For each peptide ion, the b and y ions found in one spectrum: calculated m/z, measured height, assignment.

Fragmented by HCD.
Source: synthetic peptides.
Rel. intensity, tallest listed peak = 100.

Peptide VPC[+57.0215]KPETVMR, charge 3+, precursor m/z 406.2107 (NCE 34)
175.12  13 y1
197.13  2 b2
203.12  1 y3(2+)
306.16  9 y2
357.16  1 b3
366.69  4 y6(2+)
405.23  7 y3
430.74  3 y7(2+)
506.28  17 y4
510.75  6 y8(2+)
559.28  4 y9(2+)
635.32  6 y5
732.37  100 y6
860.47  16 y7
1020.50  10 y8

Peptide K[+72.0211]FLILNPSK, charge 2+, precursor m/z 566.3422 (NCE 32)
147.11  94 y1
234.14  11 y2
331.20  100 y3
348.19  62 b2
445.24  26 y4
461.28  44 b3
558.32  43 y5
574.36  7 b4
671.41  45 y6
687.44  3 b5
784.49  90 y7
801.49  5 b6
931.56  23 y8

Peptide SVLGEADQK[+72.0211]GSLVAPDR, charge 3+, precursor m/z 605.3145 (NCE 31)
175.12  32 y1
187.11  72 b2
194.10  2 y3(2+)
279.16  1 y5(2+)
290.15  3 y2
300.19  11 b3
357.21  4 b4
387.20  63 y3
458.24  100 y4
486.26  1 b5
500.75  3 b9(2+)
529.26  6 b10(2+)
557.29  84 b6
557.30  84 y5
629.32  1 b12(2+)
629.33  1 y11(2+)
670.39  32 y6
672.32  2 b7
757.42  24 y7
800.38  2 b8
814.44  45 y8
1000.49  4 b9
1014.56  10 y9
1057.52  1 b10
1142.62  1 y10
1257.63  5 b12
1257.64  5 y11

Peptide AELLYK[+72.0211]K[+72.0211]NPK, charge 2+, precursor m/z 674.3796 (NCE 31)
147.11  15 y1
201.09  100 b2
244.17  24 y2
314.17  60 b3
358.21  24 y3
379.72  1 y5(2+)
427.26  13 b4
461.26  20 y6(2+)
517.80  7 y7(2+)
558.32  24 y4
574.34  3 y8(2+)
590.32  2 b5
758.44  40 y5
790.43  1 b6
921.50  86 y6
990.55  1 b7
1034.59  27 y7
1147.67  15 y8

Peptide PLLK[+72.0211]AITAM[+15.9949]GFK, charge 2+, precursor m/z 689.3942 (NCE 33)
147.11  57 y1
211.14  100 b2
294.18  56 y2
324.23  23 b3
351.20  17 y3
498.24  10 y4
524.34  23 b4
569.28  6 y5
595.38  9 b5
670.32  22 y6
783.41  24 y7
854.44  52 y8
1054.56  29 y9
1167.64  20 y10

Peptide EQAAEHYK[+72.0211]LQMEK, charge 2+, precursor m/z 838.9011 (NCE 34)
147.11  100 y1
258.11  61 b2
276.16  42 y2
329.15  36 b3
400.18  18 b4
407.20  60 y3
535.25  31 y4
574.79  16 y8(2+)
648.34  36 y5
666.28  25 b6
701.33  14 b11(2+)
710.35  11 y11(2+)
765.85  11 b12(2+)
774.38  17 y12(2+)
829.35  29 b7
848.45  62 y6
1011.52  38 y7
1029.46  45 b8
1142.55  42 b9
1148.58  57 y8
1270.61  30 b10
1277.62  17 y9
1348.66  20 y10
1401.65  13 b11
1419.69  22 y11
1530.69  11 b12

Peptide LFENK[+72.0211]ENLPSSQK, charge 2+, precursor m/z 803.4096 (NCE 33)
147.11  43 y1
261.16  12 b2
362.20  11 y3
546.29  100 y5
659.37  23 y6
773.42  25 y7
902.46  30 y8
1102.57  20 y9
1216.62  21 y10
1345.66  14 y11

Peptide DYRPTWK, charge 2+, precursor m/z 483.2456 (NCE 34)
147.11  98 y1
279.10  8 b2
333.19  25 y2
344.20  3 y5(2+)
425.73  100 y6(2+)
434.24  4 y3
435.20  52 b3
531.29  32 y4
532.25  9 b4
633.30  87 b5
687.39  21 y5
819.38  37 b6

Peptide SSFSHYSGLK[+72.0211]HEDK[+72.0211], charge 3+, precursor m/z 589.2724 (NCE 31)
110.07  100 y1(2+)
175.07  40 b2
273.62  2 b5(2+)
300.63  33 y4(2+)
322.14  8 b3
334.16  34 y2
400.69  10 y5(2+)
409.17  2 b4
457.23  3 y6(2+)
463.20  13 y3
485.75  4 y7(2+)
546.23  8 b5
600.26  40 y4
610.79  13 y9(2+)
679.32  30 y10(2+)
709.29  12 b6
722.84  27 y11(2+)
774.34  7 b13(2+)
796.33  1 b7
796.37  22 y12(2+)
800.38  31 y5
839.89  10 y13(2+)
853.35  5 b8
913.46  4 y6
966.43  6 b9
970.48  10 y7
1057.52  33 y8
1166.55  8 b10
1220.58  22 y9
1444.67  1 y11

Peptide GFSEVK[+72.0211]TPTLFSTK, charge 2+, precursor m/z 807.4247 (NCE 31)
147.11  100 y1
205.10  19 b2
248.16  6 y2
292.13  9 b3
335.19  16 y3
421.17  6 b4
447.75  1 y8(2+)
482.26  12 y4
520.24  5 b5
547.81  3 y9(2+)
595.34  2 y5
597.34  6 y10(2+)
720.36  5 b6
793.45  20 y7
894.49  13 y8
918.46  2 b8
1094.61  19 y9
1132.59  1 b10
1193.68  9 y10
1322.72  1 y11
1409.75  5 y12

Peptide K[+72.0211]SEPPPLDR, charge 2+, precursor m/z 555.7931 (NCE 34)
175.12  27 y1
288.16  17 b2
290.15  2 y2
299.17  13 y5(2+)
347.70  19 y6(2+)
403.23  1 y3
417.20  21 b3
500.28  13 y4
514.25  1 b4
597.34  21 y5
611.30  1 b5
694.39  100 y6
823.43  16 y7
910.46  23 y8

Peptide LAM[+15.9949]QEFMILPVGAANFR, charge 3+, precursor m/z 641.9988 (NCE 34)
175.12  11 y1
185.13  4 b2
322.19  2 y2
416.23  12 y8(2+)
460.22  3 b4
472.77  2 y9(2+)
507.27  8 y4
578.30  5 y5
589.27  6 b5
635.33  54 y6
734.39  19 y7
736.33  15 b6
831.45  100 y8
867.37  22 b7
944.53  6 y9
980.46  9 b8